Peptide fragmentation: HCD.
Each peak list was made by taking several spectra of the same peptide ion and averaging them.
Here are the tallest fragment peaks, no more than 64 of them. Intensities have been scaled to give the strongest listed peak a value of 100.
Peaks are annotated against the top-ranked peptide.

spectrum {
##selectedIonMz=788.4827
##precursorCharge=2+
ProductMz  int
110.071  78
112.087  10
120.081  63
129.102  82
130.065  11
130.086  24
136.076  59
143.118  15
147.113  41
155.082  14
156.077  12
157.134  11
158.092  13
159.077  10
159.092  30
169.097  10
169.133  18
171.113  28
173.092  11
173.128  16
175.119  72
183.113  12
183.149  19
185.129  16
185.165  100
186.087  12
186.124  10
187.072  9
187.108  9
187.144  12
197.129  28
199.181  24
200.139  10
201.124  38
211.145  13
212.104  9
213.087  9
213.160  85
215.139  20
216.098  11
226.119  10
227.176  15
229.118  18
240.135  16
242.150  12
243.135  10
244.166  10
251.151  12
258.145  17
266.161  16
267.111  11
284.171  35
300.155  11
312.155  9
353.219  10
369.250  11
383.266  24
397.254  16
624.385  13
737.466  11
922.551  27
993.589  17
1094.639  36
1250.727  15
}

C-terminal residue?
It is lysine (K).

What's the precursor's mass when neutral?
From (m/z − 1.00728) × 2 we get 1574.951 Da.

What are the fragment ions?
y1 +K	147.113
y2 +H	284.171
y3 +L	397.254
y5 +NL	624.385
y6 +I	737.466
y8 +GQ	922.551
y9 +A	993.589
y10 +T	1094.639
y12 +GV	1250.727
b2 +LV	213.160
b4 +LG	383.266
y1-18	129.102
y1-17	130.086
y2-18	266.161
a2	185.165
internal GVT-18	240.135
internal GVT	258.145
internal VLGV	369.250
imm H	110.071

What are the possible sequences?
LVLGVTAGQINLLHK
Estimated confidence: 99%

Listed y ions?
y1, y2, y3, y5, y6, y8, y9, y10 and y12.

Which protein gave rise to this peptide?
Flagellar protein FliO (fliO, P22586), residues 78 to 92.

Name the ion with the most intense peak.
m/z 185.165 corresponds to a2, i.e. the first 2 residues (LV), charge 1+, minus CO.

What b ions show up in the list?
b2 and b4.